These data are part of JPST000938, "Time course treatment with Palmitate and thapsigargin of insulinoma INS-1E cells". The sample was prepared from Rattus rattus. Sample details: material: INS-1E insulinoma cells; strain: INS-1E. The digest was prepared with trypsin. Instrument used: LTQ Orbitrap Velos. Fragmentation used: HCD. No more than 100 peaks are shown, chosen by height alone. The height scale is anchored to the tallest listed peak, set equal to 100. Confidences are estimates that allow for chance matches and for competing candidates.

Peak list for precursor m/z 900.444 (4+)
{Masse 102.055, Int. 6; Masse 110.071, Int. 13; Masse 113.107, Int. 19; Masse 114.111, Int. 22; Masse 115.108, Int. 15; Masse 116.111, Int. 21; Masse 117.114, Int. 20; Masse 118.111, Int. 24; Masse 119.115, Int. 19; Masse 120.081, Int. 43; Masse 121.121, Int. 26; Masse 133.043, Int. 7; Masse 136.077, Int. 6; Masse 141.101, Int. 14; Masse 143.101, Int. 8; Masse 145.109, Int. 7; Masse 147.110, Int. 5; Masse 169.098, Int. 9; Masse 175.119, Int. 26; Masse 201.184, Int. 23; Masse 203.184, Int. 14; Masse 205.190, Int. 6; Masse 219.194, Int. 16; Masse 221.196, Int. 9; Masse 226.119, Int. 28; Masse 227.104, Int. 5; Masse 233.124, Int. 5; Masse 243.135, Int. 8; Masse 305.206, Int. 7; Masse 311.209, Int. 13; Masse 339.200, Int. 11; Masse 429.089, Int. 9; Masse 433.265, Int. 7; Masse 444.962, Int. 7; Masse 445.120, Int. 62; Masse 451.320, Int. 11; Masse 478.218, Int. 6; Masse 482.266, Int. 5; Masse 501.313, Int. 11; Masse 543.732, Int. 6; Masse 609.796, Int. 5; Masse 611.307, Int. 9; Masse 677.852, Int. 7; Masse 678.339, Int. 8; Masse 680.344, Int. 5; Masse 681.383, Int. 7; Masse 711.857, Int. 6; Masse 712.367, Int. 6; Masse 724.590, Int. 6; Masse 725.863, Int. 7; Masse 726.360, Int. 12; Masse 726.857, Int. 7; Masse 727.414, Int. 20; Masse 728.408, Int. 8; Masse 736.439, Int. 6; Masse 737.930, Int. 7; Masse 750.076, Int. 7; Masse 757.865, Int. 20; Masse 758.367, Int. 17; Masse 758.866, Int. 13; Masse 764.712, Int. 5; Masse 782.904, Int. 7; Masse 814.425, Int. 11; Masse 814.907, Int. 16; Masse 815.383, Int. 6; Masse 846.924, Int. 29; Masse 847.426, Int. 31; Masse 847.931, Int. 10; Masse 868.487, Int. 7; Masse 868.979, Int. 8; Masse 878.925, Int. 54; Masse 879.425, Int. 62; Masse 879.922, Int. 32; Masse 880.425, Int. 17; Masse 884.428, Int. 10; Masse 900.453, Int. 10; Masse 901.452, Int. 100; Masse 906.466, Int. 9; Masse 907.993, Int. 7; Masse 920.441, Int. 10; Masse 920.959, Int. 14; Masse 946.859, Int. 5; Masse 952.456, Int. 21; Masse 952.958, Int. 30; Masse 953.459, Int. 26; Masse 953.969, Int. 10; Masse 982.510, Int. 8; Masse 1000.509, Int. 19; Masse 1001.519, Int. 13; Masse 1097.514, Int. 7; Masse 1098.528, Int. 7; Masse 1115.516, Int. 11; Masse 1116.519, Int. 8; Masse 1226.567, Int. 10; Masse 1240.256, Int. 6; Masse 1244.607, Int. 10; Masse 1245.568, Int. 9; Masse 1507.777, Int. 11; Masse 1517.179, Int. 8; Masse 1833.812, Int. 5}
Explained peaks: 102.055 is Imm-E; 113.107 is tag reporter; 114.111 is tag reporter; 115.108 is tag reporter; 116.111 is tag reporter; 117.114 is tag reporter; 118.111 is tag reporter; 119.115 is tag reporter; 121.121 is tag reporter; 133.043 is Imm-C(cam); 136.077 is Imm-Y; 175.119 is y1; 226.119 is internal PAG; 339.200 is internal PAGL; 433.265 is b1; 501.313 is y5; 677.852 is b9++; 727.414 is y7; 728.408 is y7 M+1; 736.439 is b3; 757.865 is b10++; 758.367 is b10++ M+1; 758.866 is b10++ M+2; 814.425 is y8; 878.925 is b12++; 879.425 is b12++ M+1; 879.922 is b12++ M+2; 880.425 is b12++ M+3; 900.453 is parent++++; 952.456 is b13++; 952.958 is b13++ M+1; 953.459 is b13++ M+2; 953.969 is b13++ M+3; 982.510 is y10-H2O; 1000.509 is y10; 1001.519 is y10 M+1; 1097.514 is y11-H2O; 1098.528 is y11-H2O M+1; 1115.516 is y11; 1116.519 is y11 M+1; 1226.567 is y12-H2O; 1244.607 is y12
Interpretation: [iTRAQ8plex]-QFRPPM[Oxidation]GGYC[Carbamidomethyl]LEFPAGLIEDGESPEAAALR
Estimated probability: 90%
Mods: an iTRAQ 8-plex tag on the N-terminus, oxidation on M6 and carbamidomethylation on C10 | Elemental formula: C152[13C]7H244N41[15N]O49S2 | Calculated monoisotopic mass: 3597.7539 Da | Share of listed intensity explained: 50% | Bonds covered: 13 of 29 | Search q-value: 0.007 | Source protein: ADP-sugar pyrophosphatase (Nudt5, Q6AY63) | Protein positions: 82-111 | Neutral mass: 3597.747 Da